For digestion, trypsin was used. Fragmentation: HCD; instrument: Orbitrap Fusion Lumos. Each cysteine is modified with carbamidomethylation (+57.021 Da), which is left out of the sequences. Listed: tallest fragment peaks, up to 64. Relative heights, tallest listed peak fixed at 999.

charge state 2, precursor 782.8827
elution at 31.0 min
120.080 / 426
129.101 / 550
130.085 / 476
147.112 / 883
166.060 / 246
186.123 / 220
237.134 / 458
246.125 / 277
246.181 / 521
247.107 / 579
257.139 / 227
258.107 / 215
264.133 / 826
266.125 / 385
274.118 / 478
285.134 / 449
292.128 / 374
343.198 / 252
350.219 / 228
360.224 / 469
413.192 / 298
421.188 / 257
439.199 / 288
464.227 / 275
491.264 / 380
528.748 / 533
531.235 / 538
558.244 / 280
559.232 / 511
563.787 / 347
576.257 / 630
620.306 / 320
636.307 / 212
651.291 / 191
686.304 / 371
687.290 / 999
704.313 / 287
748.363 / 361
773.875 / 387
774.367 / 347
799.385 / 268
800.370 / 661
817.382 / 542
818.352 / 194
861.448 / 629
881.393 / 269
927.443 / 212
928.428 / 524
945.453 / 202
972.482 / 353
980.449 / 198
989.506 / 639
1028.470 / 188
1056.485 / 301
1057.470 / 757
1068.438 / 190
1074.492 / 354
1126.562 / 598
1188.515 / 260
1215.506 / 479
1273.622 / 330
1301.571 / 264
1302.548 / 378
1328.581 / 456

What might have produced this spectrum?
QYFHQLQEMNVK, 0.99

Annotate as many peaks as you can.
F immonium at 120.08, y1-H2O at 129.10, y1-NH3 at 130.09, y1 at 147.11, y2 at 246.18, int(FH-CO) at 257.14, int(QE) at 258.11, a2 at 264.13, int(HQ) at 266.13, b2-H2O at 274.12, int(FH) at 285.13, b2 at 292.13, y3-NH3 at 343.20, y3 at 360.22, int(FHQ) at 413.19, b3-H2O at 421.19, b3 at 439.20, b7-H2O^2 at 464.23, y4 at 491.26, b8-H2O^2 at 528.75, b4-H2O at 558.24, b4-NH3 at 559.23, y9^2 at 563.79, b4 at 576.26, y5 at 620.31, b10-H2O^2 at 651.29, b5-H2O at 686.30, b5-NH3 at 687.29, b5 at 704.31, y6 at 748.36, p-H2O^2 at 773.88, p-NH3^2 at 774.37, b6-H2O at 799.39, b6-NH3 at 800.37, y7 at 861.45, b7-H2O at 927.44, b7-NH3 at 928.43, b7 at 945.45, y8-NH3 at 972.48, y8 at 989.51, b8-H2O at 1056.49, b8-NH3 at 1057.47, b8 at 1074.49, y9 at 1126.56, b9-NH3 at 1188.52, y10 at 1273.62, b10-H2O at 1301.57, b10-NH3 at 1302.55

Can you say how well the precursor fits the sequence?
Theoretical m/z 782.8825; mass error +0.3 ppm.

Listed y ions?
y1, y2, y3, y4, y5, y6, y7, y8, y9 and y10.

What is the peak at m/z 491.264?
The m/z 491.264 peak is y4, meaning the last 4 residues (MNVK), charge 1+.